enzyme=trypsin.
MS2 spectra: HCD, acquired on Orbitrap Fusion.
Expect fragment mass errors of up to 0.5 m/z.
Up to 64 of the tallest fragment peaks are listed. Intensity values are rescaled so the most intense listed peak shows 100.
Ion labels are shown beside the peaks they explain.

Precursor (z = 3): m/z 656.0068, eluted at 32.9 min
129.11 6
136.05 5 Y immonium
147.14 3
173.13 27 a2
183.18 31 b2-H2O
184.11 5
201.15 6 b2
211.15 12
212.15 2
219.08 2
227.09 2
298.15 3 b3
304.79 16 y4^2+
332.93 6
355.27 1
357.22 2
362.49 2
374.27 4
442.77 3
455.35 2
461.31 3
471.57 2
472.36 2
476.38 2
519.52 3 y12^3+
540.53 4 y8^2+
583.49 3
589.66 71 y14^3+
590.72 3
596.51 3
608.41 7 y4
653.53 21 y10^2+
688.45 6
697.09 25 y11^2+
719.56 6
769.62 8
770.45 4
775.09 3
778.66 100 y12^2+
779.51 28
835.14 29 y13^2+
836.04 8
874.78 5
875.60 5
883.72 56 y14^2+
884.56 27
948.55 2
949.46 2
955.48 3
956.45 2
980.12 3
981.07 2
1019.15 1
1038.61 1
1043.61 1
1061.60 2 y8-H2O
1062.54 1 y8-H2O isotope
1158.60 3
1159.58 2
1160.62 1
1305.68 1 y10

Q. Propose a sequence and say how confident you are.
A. SLPIYSPEKVEDYRNR, probability 0.99

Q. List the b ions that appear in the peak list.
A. b2 and b3.